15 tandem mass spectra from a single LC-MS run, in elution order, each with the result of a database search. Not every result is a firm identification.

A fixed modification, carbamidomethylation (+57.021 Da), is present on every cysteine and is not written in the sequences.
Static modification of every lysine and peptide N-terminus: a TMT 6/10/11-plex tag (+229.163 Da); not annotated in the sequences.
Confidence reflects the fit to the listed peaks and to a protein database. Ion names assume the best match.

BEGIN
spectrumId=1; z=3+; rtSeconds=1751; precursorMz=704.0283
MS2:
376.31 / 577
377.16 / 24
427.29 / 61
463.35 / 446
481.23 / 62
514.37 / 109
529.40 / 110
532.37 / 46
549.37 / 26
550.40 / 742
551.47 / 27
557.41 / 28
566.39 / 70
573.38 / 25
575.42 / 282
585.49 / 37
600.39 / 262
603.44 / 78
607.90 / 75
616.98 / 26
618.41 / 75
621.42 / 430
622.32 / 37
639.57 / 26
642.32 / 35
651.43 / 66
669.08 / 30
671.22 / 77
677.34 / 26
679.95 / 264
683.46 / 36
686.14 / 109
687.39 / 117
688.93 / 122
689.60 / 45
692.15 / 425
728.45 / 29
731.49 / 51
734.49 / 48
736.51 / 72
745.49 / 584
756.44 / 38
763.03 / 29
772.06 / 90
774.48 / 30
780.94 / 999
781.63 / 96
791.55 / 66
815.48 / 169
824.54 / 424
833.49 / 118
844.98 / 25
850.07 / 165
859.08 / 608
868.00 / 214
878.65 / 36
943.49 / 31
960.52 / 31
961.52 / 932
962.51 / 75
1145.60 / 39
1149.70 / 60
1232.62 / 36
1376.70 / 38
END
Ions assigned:
- 376.31: y1
- 377.16: y1 13C
- 463.35: y2
- 532.37: y3-H2O
- 550.40: y3
- 551.47: y3 13C
- 566.39: y10-H2O++
- 573.38: b9++
- 575.42: y10++
- 600.39: b4-H2O
- 603.44: y4-H2O
- 607.90: b10-H2O++
- 616.98: b10++
- 618.41: b4
- 621.42: y4
- 622.32: y4 13C
- 639.57: y11++
- 651.43: b11-H2O++
- 677.34: a5
- 679.95: b12-H2O++
- 687.39: b5-H2O
- 688.93: b12++
- 734.49: y5
- 736.51: b13-H2O++
- 745.49: b13++
- 772.06: b14-H2O++
- 774.48: y6-NH3
- 780.94: b14++
- 791.55: y6
- 815.48: b15-H2O++ or b6-H2O
- 824.54: b15++
- 859.08: b16-H2O++
- 868.00: b16++
- 878.65: y7
- 943.49: b7-H2O
- 961.52: b7
- 962.51: b7 13C
- 1145.60: b9
- 1149.70: y10
- 1232.62: b10
- 1376.70: b12
Sequence: TN(deam)GDSQQPSSSGLASSK 0.95
Calculated mass: 2109.0592 Da | Intensity explained: 83% | Bonds covered: 11 of 16 | Neutral mass: 2109.063 Da | Residues whose order the peaks leave open: T1-D4, S5-Q6, P8-S9

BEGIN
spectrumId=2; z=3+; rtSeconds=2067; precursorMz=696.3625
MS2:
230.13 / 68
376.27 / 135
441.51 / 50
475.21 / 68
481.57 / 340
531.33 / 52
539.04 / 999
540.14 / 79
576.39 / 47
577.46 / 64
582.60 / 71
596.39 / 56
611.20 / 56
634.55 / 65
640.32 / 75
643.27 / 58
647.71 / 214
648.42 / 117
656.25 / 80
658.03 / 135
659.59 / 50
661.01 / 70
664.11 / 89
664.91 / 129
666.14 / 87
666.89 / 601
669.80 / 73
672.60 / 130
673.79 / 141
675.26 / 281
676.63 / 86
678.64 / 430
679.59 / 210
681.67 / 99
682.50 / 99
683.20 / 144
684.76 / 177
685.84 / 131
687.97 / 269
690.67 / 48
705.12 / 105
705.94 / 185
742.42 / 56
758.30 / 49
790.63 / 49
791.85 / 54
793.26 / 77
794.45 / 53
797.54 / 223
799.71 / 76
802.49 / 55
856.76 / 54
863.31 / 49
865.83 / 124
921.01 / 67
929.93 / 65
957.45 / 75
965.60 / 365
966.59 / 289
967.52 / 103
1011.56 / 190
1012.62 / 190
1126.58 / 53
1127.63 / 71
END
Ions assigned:
- 376.27: y1
- 481.57: b4++
- 539.04: b5++
- 577.46: y3
- 582.60: b6++
- 647.71: b7++
- 678.64: y4
- 679.59: y4 13C
- 799.71: b10++
- 865.83: y11++
- 1011.56: y7
- 1126.58: y8
Sequence: QKMN(deam)DSMDTSNK 0.55; else Q(deam)KMNDSMDTSNK 0.40
Localization is not certain.
Neutral mass: 2086.066 Da

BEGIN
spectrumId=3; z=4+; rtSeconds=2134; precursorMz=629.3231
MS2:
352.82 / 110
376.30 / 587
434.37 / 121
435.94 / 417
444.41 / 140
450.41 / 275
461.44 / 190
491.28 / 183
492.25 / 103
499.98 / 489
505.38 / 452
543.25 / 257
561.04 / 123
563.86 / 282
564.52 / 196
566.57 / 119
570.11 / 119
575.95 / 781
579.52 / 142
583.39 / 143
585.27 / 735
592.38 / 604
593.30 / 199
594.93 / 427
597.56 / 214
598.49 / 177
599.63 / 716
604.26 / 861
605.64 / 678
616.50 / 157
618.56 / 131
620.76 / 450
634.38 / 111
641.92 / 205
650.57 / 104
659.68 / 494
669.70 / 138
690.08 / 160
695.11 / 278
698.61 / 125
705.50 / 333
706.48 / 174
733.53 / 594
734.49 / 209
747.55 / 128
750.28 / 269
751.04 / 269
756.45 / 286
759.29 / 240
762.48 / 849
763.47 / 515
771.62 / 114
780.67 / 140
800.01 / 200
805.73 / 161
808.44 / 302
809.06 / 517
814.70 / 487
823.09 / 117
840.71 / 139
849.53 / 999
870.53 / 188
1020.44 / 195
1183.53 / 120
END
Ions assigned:
- 435.94: b6++
- 450.41: y8++
- 491.28: y4
- 499.98: b7++
- 563.86: b8++
- 585.27: b14+++
- 592.38: y5
- 593.30: y5 13C
- 594.93: y16+++
- 599.63: b9++
- 604.26: b15+++
- 616.50: b4-H2O
- 634.38: b4
- 641.92: b16+++
- 659.68: y12++
- 695.11: y13++
- 698.61: b11++
- 705.50: y6
- 706.48: y6 13C
- 733.53: b5
- 734.49: b5 13C
- 759.29: y14++
- 762.48: y7
- 763.47: y7 13C
- 808.44: b13++
- 823.09: y15++
- 870.53: b6
Sequence: PSGYVHQQAPTYGHGLTSTQR 0.99
Calculated mass: 2513.2614 Da | Intensity explained: 51% | Bonds covered: 12 of 20 | Neutral mass: 2513.263 Da | Residues whose order the peaks leave open: P1-Y4, P10-T11, Y12-G13, S18-R21

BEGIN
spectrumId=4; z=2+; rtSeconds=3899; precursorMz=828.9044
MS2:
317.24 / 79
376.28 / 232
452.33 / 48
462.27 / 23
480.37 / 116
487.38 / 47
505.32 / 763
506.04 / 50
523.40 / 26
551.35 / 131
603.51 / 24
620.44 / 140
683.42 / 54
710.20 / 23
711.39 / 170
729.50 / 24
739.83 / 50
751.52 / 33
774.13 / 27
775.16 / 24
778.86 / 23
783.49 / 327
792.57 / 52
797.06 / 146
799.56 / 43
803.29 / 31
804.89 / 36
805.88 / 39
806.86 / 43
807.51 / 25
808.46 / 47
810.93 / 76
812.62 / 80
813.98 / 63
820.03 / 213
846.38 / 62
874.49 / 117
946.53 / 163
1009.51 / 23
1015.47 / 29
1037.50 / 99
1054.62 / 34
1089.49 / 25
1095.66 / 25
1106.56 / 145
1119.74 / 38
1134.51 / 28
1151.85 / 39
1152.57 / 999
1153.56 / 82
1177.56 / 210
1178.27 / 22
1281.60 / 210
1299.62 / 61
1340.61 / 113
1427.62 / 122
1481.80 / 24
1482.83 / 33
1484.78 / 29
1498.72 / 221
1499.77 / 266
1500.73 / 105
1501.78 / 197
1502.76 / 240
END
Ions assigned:
- 317.24: b1
- 376.28: y1
- 452.33: a2
- 462.27: b2-H2O
- 480.37: b2
- 487.38: y2-H2O
- 505.32: y2
- 523.40: a3
- 551.35: b3
- 620.44: y3
- 683.42: a4
- 711.39: b4
- 783.49: y4
- 820.03: p-H2O++
- 874.49: b5
- 946.53: y5
- 1009.51: a6
- 1037.50: b6
- 1089.49: y6-NH3
- 1106.56: y6
- 1134.51: b7-H2O
- 1152.57: b7
- 1153.56: b7 13C
- 1177.56: y7
- 1281.60: b8
- 1340.61: y8
Sequence: SYACYYDEK 0.99
Calculated mass: 1655.7907 Da | Intensity explained: 65% | Bonds covered: 8 of 8 | Neutral mass: 1655.794 Da | Residues whose order the peaks leave open: none

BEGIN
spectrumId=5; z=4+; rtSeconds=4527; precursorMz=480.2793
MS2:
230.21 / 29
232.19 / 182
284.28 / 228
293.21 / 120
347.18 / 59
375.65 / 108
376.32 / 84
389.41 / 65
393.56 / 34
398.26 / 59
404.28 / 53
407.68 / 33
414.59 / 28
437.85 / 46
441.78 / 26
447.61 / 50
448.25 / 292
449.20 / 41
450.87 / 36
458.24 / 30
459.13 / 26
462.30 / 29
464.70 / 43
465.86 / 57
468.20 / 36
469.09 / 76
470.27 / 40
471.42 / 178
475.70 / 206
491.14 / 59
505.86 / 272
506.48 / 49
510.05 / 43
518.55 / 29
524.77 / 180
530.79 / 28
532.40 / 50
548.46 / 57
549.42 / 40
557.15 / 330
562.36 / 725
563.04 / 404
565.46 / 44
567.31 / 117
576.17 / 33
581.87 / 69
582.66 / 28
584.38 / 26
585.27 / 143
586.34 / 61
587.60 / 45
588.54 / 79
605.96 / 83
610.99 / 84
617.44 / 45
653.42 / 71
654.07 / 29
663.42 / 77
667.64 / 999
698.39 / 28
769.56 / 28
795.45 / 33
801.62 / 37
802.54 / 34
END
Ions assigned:
- 232.19: y2
- 293.21: y5++
- 347.18: y3
- 375.65: b2++
- 448.25: y4
- 449.20: y4 13C
- 505.86: b4++
- 524.77: b9+++
- 562.36: b5++
- 567.31: y5-H2O
- 585.27: y5
- 586.34: y5 13C
- 610.99: b6++
- 667.64: b7++
- 698.39: y6
- 795.45: y7
Sequence: YKPYLPLHTN(deam)GR 0.98
Calculated mass: 1917.0878 Da | Intensity explained: 51% | Bonds covered: 8 of 11 | Neutral mass: 1917.088 Da | Residues whose order the peaks leave open: Y1-K2, P3-Y4, G11-R12

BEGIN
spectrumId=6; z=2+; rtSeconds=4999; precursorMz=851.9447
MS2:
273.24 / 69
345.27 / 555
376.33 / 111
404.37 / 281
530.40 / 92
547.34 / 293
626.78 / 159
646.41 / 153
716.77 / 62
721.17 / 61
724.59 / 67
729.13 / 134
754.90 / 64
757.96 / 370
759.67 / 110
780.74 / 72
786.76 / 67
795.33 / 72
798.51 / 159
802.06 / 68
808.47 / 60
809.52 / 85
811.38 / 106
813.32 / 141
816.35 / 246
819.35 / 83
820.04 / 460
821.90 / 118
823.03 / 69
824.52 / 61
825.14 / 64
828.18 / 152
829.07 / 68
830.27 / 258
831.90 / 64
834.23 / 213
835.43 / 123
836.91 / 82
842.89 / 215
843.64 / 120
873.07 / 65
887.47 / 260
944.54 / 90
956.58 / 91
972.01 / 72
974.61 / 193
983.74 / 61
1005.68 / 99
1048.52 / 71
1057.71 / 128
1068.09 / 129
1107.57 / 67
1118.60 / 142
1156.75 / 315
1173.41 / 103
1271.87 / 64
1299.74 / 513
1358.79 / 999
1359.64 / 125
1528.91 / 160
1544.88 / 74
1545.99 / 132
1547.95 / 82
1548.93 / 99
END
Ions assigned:
- 345.27: b1
- 404.37: y4 or a2
- 530.40: b3-NH3
- 547.34: b3
- 646.41: b4
- 759.67: b5
- 798.51: y8-H2O
- 842.89: p-H2O++
- 887.47: b6
- 944.54: y9
- 956.58: b7-H2O
- 974.61: b7
- 1057.71: y10
- 1156.75: y11
- 1299.74: b10
- 1358.79: y13
- 1359.64: y13 13C
- 1528.91: b13
Sequence: N(deam)SDVLQSPLDSAAR 0.99
Calculated mass: 1701.8736 Da | Intensity explained: 48% | Bonds covered: 8 of 13 | Neutral mass: 1701.875 Da | Residues whose order the peaks leave open: S2-D3, P8-D10, S11-A13

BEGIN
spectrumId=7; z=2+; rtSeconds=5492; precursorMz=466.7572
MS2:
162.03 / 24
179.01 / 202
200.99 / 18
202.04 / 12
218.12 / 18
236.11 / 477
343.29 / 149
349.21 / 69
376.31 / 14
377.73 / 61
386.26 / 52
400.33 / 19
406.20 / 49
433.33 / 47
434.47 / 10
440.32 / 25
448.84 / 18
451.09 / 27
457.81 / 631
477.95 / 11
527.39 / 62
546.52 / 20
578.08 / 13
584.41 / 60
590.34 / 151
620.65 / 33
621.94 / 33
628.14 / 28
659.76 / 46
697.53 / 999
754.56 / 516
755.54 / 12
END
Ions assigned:
- 162.03: y1-NH3
- 179.01: y1
- 218.12: y2-H2O
- 236.11: y2
- 343.29: b1
- 349.21: y3
- 406.20: y4
- 440.32: b2
- 457.81: p-H2O++
- 527.39: b3
- 584.41: b4
- 590.34: y6
- 697.53: b5
- 754.56: b6
- 755.54: b6 13C
Sequence: LPSGLGC 0.99
Calculated mass: 931.5000 Da | Intensity explained: 88% | Bonds covered: 6 of 6 | Neutral mass: 931.500 Da | Residues whose order the peaks leave open: none

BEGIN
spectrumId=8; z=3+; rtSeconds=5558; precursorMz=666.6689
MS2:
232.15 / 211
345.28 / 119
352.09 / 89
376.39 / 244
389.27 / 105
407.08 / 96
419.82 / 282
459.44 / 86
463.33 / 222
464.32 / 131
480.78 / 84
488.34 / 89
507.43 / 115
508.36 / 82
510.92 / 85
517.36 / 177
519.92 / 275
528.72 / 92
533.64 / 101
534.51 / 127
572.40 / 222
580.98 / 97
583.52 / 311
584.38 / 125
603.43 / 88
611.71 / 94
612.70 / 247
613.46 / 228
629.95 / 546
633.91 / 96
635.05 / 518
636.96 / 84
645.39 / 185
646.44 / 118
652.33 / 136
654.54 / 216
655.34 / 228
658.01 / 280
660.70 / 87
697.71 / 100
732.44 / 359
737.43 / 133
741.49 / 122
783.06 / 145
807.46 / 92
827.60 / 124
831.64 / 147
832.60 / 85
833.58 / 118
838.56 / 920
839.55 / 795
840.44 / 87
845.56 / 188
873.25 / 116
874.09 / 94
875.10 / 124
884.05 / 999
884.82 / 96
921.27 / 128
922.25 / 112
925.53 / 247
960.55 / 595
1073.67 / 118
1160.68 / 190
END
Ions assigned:
- 232.15: y2
- 345.28: b1
- 419.82: y8++
- 459.44: b2
- 463.33: y9++
- 517.36: y5
- 519.92: y10++
- 572.40: b3
- 580.98: b8++
- 633.91: y12++
- 654.54: y6
- 732.44: b4
- 741.49: y7 or b11++
- 827.60: y15++
- 838.56: y8
- 845.56: b5
- 875.10: b14-H2O++
- 884.05: b14++
- 925.53: y9
- 960.55: b6
- 1073.67: b7
- 1160.68: b8
Sequence: N(deam)NICLDLSPSHGLDGR 0.90; else NN(deam)ICLDLSPSHGLDGR 0.10
Localization is not certain.
Calculated mass: 1996.9839 Da | Intensity explained: 46% | Bonds covered: 11 of 15 | Neutral mass: 1996.985 Da | Residues whose order the peaks leave open: P9-S10, G12-D14, G15-R16

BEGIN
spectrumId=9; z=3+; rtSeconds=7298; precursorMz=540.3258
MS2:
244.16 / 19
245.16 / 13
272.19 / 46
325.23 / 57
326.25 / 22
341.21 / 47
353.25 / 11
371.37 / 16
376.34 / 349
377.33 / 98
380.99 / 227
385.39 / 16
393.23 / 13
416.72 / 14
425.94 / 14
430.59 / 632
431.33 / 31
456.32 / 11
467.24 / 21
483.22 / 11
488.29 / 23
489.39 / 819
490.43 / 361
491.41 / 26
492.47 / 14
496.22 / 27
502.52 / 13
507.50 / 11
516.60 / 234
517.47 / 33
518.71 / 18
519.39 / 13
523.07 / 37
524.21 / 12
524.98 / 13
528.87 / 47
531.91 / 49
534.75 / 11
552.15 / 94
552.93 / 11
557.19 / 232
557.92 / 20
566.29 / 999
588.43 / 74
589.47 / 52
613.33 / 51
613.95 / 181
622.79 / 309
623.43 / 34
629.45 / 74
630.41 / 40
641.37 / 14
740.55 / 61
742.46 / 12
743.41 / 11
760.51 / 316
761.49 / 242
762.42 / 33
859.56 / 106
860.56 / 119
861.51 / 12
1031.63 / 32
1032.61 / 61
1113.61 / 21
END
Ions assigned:
- 376.34: y1
- 377.33: y1 13C
- 380.99: y5++ or b5++
- 430.59: y6++ or b6++
- 489.39: y2
- 490.43: y2 13C
- 516.60: b8++
- 552.15: y8++
- 557.19: b9-H2O++
- 566.29: b9++
- 622.79: b10++
- 629.45: b4
- 630.41: b4 13C
- 760.51: y5 or b5
- 859.56: y6 or b6
- 1031.63: b8
- 1113.61: b9-NH3
Sequence: QSALMVN(deam)GVLK 0.20; else Q(deam)SALMVNGVLK 0.15
Localization is not certain.
Neutral mass: 1617.956 Da

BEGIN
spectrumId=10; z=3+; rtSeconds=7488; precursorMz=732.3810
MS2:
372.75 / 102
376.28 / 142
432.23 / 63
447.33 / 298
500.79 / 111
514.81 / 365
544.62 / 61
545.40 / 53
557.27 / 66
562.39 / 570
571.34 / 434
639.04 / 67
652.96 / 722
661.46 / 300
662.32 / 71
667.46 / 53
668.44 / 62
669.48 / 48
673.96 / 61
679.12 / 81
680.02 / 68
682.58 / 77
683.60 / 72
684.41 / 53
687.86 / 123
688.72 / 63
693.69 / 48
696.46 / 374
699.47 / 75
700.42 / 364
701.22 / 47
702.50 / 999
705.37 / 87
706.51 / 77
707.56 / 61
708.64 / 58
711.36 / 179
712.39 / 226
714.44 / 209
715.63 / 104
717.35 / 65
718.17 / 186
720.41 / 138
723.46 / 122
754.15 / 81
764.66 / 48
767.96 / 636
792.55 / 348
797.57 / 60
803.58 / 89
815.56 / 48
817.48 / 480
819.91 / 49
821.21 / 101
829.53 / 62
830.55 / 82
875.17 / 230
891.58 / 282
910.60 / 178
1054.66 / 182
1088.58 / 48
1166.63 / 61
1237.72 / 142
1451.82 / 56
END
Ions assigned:
- 376.28: y1
- 432.23: b2
- 447.33: y2
- 514.81: b7++
- 562.39: y3
- 571.34: b8++
- 652.96: y9++ or b9++
- 661.46: y4
- 662.32: y4 13C
- 702.50: b10++
- 705.37: b4
- 717.35: y10++
- 767.96: b11++
- 792.55: y5
- 817.48: b12++
- 875.17: b13++
- 891.58: y6
- 910.60: b14++
- 1054.66: y7
Sequence: SDCLGEHLYVMVN(deam)AK 0.99
Calculated mass: 2194.1168 Da | Intensity explained: 59% | Bonds covered: 11 of 14 | Neutral mass: 2194.121 Da | Residues whose order the peaks leave open: S1-D2, C3-L4, E6-H7

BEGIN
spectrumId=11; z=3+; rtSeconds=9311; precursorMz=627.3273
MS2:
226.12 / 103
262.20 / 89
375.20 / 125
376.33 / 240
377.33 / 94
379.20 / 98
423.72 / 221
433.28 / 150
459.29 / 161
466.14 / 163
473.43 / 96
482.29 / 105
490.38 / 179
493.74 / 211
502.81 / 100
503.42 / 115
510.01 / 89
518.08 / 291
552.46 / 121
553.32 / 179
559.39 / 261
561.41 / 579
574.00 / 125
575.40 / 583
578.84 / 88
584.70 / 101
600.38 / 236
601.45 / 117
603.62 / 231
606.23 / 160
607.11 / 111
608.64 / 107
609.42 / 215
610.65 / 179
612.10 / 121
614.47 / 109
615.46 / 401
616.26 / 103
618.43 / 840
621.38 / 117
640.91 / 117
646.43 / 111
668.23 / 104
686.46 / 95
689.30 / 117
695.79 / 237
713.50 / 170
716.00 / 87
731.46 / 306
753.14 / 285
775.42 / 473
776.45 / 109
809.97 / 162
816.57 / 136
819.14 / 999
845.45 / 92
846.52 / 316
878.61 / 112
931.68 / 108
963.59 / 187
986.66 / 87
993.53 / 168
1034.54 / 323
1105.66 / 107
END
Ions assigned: none
Sequence: no confident match
Neutral mass: 1878.960 Da

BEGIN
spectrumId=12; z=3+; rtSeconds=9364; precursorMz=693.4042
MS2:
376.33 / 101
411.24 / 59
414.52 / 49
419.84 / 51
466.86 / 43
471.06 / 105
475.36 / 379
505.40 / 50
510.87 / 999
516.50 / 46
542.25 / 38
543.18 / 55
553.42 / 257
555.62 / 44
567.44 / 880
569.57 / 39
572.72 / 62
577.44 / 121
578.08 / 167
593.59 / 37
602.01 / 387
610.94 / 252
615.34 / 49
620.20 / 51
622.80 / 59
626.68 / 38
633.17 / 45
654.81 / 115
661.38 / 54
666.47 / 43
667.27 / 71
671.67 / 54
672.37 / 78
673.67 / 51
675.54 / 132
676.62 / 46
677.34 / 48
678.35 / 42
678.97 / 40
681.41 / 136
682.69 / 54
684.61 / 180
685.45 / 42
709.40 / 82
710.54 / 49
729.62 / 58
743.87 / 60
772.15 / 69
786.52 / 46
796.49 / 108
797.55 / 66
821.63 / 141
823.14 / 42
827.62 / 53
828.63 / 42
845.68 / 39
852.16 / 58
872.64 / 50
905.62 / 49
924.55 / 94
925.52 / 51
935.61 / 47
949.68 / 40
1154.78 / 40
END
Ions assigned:
- 376.33: y1
- 471.06: b7++
- 505.40: y2
- 577.44: b9++
- 709.40: y4
- 710.54: y4 13C
- 796.49: y5
- 797.55: y5 13C
- 827.62: b6
- 924.55: y6
- 925.52: y6 13C
Sequence: QAITALLNVQSGM(ox)EK isolated at M+1 0.45; else QAITALLN(deam)VQSGM(ox)EK 0.05
Deamidation and a 13C precursor both add about 1 Da.
Neutral mass: 2077.191 Da (M+1 peak)

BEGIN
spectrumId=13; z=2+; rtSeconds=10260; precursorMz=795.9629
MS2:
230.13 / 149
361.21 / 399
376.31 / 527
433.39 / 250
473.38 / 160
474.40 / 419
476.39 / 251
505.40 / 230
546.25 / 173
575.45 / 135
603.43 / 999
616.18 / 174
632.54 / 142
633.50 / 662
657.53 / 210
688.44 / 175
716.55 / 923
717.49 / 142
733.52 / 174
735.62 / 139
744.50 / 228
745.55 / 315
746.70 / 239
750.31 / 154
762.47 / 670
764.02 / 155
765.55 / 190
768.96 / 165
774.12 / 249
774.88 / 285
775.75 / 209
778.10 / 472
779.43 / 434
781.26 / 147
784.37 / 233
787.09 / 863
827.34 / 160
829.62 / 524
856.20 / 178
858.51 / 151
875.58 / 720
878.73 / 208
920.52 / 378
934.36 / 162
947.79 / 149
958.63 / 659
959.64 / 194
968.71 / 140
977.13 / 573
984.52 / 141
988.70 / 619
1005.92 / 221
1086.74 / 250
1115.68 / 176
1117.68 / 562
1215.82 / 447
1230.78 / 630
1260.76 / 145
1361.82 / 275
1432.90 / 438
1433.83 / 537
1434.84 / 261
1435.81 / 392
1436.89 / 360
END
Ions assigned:
- 361.21: b1
- 376.31: y1
- 474.40: b2
- 505.40: y2
- 575.45: a3
- 603.43: b3
- 616.18: y8++
- 633.50: y3
- 716.55: b4
- 717.49: b4 13C
- 744.50: y4-H2O
- 762.47: y4
- 787.09: p-H2O++
- 829.62: b5
- 858.51: y5-NH3
- 875.58: y5
- 958.63: b6
- 959.64: b6 13C
- 988.70: y6
- 1086.74: b7
- 1117.68: y7
- 1215.82: b8
- 1230.78: y8
Sequence: MLEILEQQ(deam)K 0.99
Calculated mass: 1589.9104 Da | Intensity explained: 53% | Bonds covered: 8 of 8 | Neutral mass: 1589.911 Da | Residues whose order the peaks leave open: none

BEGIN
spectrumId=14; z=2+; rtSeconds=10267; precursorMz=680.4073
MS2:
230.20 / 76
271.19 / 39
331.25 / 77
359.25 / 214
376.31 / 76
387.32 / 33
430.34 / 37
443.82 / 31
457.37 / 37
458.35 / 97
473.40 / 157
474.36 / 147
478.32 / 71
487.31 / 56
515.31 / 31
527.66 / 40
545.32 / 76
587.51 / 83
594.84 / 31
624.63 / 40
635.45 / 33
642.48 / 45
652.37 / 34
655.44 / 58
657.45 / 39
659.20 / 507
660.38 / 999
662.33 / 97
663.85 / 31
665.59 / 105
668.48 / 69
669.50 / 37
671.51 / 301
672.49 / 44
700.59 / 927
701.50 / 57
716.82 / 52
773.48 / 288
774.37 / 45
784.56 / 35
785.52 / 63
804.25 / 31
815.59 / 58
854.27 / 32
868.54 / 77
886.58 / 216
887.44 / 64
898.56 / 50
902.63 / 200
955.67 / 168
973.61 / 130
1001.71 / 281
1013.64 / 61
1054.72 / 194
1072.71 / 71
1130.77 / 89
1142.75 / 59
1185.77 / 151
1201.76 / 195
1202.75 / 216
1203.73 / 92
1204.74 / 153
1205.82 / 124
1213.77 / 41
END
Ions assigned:
- 271.19: y2-NH3
- 331.25: a1
- 359.25: b1
- 387.32: y3
- 430.34: a2
- 457.37: y4-NH3
- 458.35: b2
- 474.36: y4
- 545.32: b3
- 587.51: y5
- 642.48: b4-H2O
- 660.38: b4
- 671.51: p-H2O++
- 700.59: y6
- 701.50: y6 13C
- 773.48: b5
- 774.37: b5 13C
- 815.59: y7
- 868.54: b6-H2O
- 886.58: b6
- 887.44: b6 13C
- 902.63: y8
- 955.67: b7-H2O
- 973.61: b7
- 1001.71: y9
- 1054.72: b8-H2O
- 1072.71: b8
- 1185.77: b9
Sequence: Q(deam)VSDLISVLR 0.99
Calculated mass: 1358.7972 Da | Intensity explained: 63% | Bonds covered: 9 of 9 | Neutral mass: 1358.800 Da | Residues whose order the peaks leave open: none

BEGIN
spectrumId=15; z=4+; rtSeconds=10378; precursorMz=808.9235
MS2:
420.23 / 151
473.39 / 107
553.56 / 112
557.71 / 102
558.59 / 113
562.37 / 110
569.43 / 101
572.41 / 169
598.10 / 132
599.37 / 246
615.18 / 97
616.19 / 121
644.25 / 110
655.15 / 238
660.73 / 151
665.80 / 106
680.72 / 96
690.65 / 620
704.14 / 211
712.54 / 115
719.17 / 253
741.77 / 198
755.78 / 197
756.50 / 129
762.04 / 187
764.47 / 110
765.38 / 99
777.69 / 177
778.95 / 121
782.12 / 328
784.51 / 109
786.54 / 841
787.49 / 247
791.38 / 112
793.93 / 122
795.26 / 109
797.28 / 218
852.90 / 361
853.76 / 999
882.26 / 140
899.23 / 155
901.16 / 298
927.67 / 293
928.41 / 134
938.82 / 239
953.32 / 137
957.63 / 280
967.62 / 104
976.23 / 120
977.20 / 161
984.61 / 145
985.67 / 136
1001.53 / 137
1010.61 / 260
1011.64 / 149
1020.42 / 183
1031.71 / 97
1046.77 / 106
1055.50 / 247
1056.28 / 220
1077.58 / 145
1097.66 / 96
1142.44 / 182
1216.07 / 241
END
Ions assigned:
- 420.23: y4
- 562.37: b8++ or y10++
- 704.14: b11++
- 764.47: y14++
- 852.90: b14++
- 953.32: y8
- 1010.61: b7 or y9
- 1055.50: y20++ or b18++
Sequence: VVTSEQHIPVSANLPSGYLGYQELGMGR isolated at M+1 0.60
Neutral mass: 3231.665 Da (M+1 peak)

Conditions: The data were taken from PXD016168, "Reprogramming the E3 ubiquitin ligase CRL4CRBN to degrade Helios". The sample was obtained from Homo sapiens. The sample: run type: fraction series; strain: Jurkat; material: cells; health: T-cell acute lymphoblastic leukemia cell line; time: 4 hours; tmt channels: vehicle (DMSO) x3, ALV1 1 µM, ALV2 1 µM; fraction: 19. Protein cleavage by trypsin. Spectra were acquired by CID fragmentation; the instrument was Orbitrap Fusion Lumos. The fragment scans are low resolution (about ±0.5 m/z).